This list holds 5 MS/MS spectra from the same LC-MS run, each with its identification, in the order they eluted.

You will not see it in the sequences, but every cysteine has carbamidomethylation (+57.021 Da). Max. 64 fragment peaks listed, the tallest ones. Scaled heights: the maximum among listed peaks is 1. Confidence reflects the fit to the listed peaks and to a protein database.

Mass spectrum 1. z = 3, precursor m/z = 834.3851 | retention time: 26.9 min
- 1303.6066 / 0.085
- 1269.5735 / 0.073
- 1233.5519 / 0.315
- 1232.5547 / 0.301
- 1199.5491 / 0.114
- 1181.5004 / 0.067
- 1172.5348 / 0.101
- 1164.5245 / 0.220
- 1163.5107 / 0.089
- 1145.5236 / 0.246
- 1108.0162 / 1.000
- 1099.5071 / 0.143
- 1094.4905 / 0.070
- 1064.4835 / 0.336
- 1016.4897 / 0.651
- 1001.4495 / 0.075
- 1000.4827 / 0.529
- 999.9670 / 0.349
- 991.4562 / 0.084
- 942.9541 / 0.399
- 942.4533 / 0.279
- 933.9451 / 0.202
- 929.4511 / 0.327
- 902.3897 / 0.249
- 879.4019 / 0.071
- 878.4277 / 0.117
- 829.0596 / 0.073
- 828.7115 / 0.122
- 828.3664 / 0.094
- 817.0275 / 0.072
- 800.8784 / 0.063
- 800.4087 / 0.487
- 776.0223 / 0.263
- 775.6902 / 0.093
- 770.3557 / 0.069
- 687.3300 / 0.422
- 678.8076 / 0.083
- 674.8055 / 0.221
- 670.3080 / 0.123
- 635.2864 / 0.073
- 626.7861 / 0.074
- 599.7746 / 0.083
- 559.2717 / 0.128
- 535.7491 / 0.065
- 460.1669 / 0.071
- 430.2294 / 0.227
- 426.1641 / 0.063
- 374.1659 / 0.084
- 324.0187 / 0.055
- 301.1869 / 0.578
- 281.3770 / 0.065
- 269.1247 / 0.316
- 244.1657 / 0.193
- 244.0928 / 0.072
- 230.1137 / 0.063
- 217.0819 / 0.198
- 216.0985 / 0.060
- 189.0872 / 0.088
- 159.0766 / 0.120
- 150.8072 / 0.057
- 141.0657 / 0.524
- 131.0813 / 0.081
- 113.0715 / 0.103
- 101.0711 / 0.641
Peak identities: 244.17 is y2 +PK; 301.19 is y3 +G; 430.23 is y4 +E; 559.27 is y5 +E; 687.33 is y6 +Q; 800.41 is y7 +L; 929.45 is y8 +E; 1016.49 is y9 +S; 1145.52 is y10 +E; 1232.55 is y11 +S; 1303.61 is y12 +A; 878.43 is y17²⁺; 942.45 is y18²⁺ +Q; 999.97 is y19²⁺ +D; 1064.48 is y20²⁺ +E; 1108.02 is y21²⁺ +S; 159.08 is b2 +GT; 374.17 is b4 +QS; 902.39 is b8; 535.75 is b10²⁺ +PA; 599.77 is b12²⁺ +GA; 1269.57 is b13 +A; 635.29 is b13²⁺; 678.81 is b14²⁺ +S; 670.31 is y6-NH3; 933.95 is y18-NH3²⁺; 991.46 is y19-NH3²⁺; 1099.51 is y21-NH3²⁺; 1163.51 is y22-NH3²⁺; 141.07 is b2-H2O; 269.12 is b3-H2O; 1181.50 is b12-NH3; 626.79 is b13-NH3²⁺; 131.08 is a2; 828.37 is prec-H2O³⁺; 828.71 is prec-NH3³⁺; 189.09 is internal SE-CO; 216.10 is internal QS; 217.08 is internal SE; 230.11 is internal TQ; 244.09 is internal DQ; 460.17 is internal QSED; 101.07 is immonium Q; 942.95 is y18²⁺ 13C; 1233.55 is y11 13C
Peptide: GTQSEDQRPAGAASESELQEEGPK
ID confidence: 0.99
Modified residues: none
Matched intensity: 81%

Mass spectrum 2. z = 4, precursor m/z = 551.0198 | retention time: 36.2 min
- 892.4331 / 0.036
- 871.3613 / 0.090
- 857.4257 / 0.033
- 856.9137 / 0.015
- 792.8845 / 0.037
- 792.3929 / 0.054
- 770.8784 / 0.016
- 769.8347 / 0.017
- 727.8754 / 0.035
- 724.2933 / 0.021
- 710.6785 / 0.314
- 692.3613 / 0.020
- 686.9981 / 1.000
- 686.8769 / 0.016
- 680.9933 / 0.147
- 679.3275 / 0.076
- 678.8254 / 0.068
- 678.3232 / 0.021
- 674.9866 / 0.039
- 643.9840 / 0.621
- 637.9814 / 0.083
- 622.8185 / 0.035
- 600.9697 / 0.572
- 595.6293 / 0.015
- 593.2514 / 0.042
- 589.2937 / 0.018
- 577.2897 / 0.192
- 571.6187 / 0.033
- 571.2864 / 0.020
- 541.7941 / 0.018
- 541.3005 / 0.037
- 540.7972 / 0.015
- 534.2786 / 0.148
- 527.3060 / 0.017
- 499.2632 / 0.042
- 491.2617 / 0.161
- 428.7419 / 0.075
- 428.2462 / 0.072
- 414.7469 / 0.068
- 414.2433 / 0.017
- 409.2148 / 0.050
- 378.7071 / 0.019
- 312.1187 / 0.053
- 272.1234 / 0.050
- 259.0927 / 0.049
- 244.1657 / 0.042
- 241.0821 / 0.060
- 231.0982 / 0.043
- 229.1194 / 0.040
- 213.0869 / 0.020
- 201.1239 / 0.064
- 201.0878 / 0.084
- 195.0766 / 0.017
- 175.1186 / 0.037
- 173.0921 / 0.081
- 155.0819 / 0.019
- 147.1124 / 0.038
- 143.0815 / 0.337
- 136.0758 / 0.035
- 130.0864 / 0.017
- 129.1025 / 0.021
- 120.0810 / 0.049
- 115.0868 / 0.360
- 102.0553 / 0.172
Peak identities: 175.12 is y1 +R; 409.21 is y7²⁺; 622.82 is y11²⁺; 491.26 is y13³⁺ +AR; 534.28 is y14³⁺ +E; 577.29 is y15³⁺ +E; 600.97 is y16³⁺ +A; 643.98 is y17³⁺ +E; 687.00 is y18³⁺ +E; 710.68 is y19³⁺ +A; 143.08 is b2 +AA; 272.12 is b3 +E; 770.88 is b14²⁺; 692.36 is y12-NH3²⁺; 727.88 is y13-NH3²⁺; 792.39 is y14-NH3²⁺; 856.91 is y15-NH3²⁺; 892.43 is y16-NH3²⁺; 115.09 is a2; 173.09 is internal AE-CO; 201.09 is internal AE; 231.10 is internal EE-CO; 241.08 is internal EE-H2O; 259.09 is internal EE; 102.06 is immonium E
Peptide: AAEEAEEARVQAEREAAQSR
ID confidence: 0.99
Modified residues: none
Matched intensity: 74%

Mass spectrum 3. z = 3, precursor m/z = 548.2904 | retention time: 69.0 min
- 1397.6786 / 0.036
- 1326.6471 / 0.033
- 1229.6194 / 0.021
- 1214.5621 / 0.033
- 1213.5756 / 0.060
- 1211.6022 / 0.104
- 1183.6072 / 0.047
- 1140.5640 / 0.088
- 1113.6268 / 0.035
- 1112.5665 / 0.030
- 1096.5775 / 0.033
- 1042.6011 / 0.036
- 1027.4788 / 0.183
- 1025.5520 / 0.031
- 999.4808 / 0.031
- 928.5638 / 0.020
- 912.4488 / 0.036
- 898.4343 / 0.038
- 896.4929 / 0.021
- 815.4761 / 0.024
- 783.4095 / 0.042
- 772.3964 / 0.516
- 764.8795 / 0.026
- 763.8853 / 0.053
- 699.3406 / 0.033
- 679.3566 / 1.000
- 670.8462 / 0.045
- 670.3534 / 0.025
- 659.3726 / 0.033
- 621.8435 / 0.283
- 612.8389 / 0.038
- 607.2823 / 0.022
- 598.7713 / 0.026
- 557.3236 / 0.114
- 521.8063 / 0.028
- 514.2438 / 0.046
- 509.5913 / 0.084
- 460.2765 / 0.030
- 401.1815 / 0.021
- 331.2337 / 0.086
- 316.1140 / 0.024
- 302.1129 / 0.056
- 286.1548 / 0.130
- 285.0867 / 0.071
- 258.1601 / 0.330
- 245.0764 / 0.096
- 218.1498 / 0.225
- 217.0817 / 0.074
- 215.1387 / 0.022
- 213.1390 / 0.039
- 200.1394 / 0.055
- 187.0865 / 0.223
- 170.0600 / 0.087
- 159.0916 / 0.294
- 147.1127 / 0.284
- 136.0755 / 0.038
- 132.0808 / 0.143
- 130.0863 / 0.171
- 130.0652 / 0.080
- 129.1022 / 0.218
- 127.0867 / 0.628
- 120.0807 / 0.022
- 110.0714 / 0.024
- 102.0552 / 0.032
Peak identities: 147.11 is y1 +K; 218.15 is y2 +A; 331.23 is y3 +L; 460.28 is y4 +E; 659.37 is y6 +AQ; 815.48 is y7 +R; 928.56 is y8 +L; 1042.60 is y9 +N; 521.81 is y9²⁺; 1113.63 is y10 +A; 557.32 is y10²⁺; 621.84 is y11²⁺ +E; 679.36 is y12²⁺ +D; 772.40 is y13²⁺ +W; 286.15 is b2 +VW; 401.18 is b3 +D; 129.10 is y1-H2O; 130.09 is y1-NH3; 200.14 is y2-H2O; 612.84 is y11-H2O²⁺; 670.35 is y12-H2O²⁺; 670.85 is y12-NH3²⁺; 763.89 is y13-NH3²⁺; 258.16 is a2; 217.08 is internal DE-CO; 245.08 is internal DE; 302.11 is internal WD; 316.11 is internal DEA; 102.06 is immonium E; 159.09 is immonium W
Peptide: VWDEANLRAQELAK
ID confidence: 0.99
Modified residues: none
Matched intensity: 64%

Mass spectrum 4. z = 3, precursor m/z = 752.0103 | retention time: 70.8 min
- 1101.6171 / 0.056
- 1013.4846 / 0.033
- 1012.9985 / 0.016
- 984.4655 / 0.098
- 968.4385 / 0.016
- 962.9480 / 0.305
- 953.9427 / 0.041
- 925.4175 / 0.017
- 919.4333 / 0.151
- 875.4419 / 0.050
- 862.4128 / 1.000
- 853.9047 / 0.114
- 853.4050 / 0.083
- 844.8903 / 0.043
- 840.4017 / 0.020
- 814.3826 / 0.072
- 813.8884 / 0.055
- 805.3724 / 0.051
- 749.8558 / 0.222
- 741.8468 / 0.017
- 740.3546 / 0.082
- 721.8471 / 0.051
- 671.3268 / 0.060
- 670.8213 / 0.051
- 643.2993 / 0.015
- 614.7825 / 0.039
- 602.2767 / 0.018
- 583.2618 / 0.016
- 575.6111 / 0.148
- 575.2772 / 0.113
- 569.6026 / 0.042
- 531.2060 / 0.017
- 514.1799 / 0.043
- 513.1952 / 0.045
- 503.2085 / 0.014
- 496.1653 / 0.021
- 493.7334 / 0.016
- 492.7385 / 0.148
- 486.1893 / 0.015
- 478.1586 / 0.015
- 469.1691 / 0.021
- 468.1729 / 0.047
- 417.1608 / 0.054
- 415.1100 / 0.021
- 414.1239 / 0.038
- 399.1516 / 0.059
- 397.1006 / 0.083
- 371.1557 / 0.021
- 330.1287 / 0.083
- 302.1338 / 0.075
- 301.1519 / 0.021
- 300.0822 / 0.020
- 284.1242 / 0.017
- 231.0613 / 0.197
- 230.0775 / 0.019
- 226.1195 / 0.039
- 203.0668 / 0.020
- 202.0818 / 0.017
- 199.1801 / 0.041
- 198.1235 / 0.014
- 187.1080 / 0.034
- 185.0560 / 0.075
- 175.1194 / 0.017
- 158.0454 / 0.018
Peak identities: 175.12 is y1 +R; 583.26 is y4 +FTC; 984.47 is y8; 492.74 is y8²⁺; 670.82 is y11²⁺ +LQD; 749.86 is y13²⁺ +GT; 813.89 is y14²⁺ +Q; 862.41 is y15²⁺ +P; 919.43 is y16²⁺ +N; 962.95 is y17²⁺ +S; 231.06 is b2 +N[+0.9840]D; 330.13 is b3 +V; 417.16 is b4 +S; 531.21 is b5 +N; 805.37 is y14-NH3²⁺; 853.41 is y15-H2O²⁺; 853.90 is y15-NH3²⁺; 953.94 is y17-H2O²⁺; 399.15 is b4-H2O; 513.20 is b5-H2O; 514.18 is b5-NH3; 203.07 is a2; 302.13 is a3; 503.21 is a5; 187.11 is internal VS; 198.12 is internal PQ-CO; 202.08 is internal SN; 226.12 is internal PQ; 301.15 is internal VSN; 671.33 is y11²⁺ 13C
Peptide: N[+0.9840]DVSNPQGTLQDGTSRFTCR
ID confidence: 0.99
Modified residues: deamidation on N1
Matched intensity: 70%

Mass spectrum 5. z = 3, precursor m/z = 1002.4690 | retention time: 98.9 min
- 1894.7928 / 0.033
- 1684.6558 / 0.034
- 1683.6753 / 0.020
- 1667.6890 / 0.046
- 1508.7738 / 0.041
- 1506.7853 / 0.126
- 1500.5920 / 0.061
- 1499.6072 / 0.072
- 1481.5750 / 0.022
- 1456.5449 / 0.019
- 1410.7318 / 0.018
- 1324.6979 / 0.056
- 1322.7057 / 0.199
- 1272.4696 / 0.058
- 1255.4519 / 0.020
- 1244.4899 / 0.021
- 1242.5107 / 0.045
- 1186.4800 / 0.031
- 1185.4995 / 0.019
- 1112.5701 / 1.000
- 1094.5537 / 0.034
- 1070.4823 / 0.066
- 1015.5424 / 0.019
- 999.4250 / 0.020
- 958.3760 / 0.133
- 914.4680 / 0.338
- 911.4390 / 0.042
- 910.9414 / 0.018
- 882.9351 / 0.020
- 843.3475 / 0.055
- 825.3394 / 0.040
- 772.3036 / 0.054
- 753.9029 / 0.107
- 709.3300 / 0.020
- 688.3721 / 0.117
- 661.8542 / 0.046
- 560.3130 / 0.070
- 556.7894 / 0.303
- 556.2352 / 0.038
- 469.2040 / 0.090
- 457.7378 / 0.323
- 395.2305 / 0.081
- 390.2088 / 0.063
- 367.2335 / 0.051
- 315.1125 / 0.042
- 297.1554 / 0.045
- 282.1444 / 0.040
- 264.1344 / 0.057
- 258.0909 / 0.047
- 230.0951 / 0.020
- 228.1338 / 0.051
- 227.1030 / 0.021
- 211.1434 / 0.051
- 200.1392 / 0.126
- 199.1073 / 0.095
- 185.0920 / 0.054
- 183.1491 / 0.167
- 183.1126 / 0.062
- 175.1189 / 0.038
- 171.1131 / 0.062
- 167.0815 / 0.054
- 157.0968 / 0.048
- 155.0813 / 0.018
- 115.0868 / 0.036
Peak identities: 175.12 is y1 +R; 390.21 is y3 +SQ; 560.31 is y5 +GL; 688.37 is y6 +Q; 914.47 is y8 +PE; 457.74 is y8²⁺; 1112.57 is y10 +PT; 556.79 is y10²⁺; 1322.71 is y12 +PI; 661.85 is y12²⁺; 1506.79 is y14 +PS; 753.90 is y14²⁺; 910.94 is y17²⁺ +GPC; 228.13 is b2 +QV; 999.43 is b11; 1070.48 is b12 +A; 1185.50 is b13 +N[+0.9840]; 1242.51 is b14 +G; 1499.61 is b16 +PC; 1683.68 is b18 +PS; 1094.55 is y10-H2O; 1481.58 is b16-H2O; 200.14 is a2; 155.08 is internal PG; 157.10 is internal PS-CO; 167.08 is internal PS-H2O; 171.11 is internal GL; 183.15 is internal PI-CO; 185.09 is internal PS; 199.11 is internal PT; 211.14 is internal PI; 227.10 is internal PE; 230.10 is internal PC-CO; 258.09 is internal PC; 264.13 is internal PSP-H2O; 282.14 is internal PSP; 297.16 is internal PGAA; 315.11 is internal GPC; 395.23 is internal PSPI; 469.20 is internal PGAAGD
Peptide: QVPGAAGDSSEAN[+0.9840]GPCPSPIPTPEQGLSQR
ID confidence: 0.85
Modified residues: deamidation on N13
Matched intensity: 81%

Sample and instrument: Sample species: Homo sapiens. The peptides come from proteins digested with trypsin. Acquired with HCD fragmentation.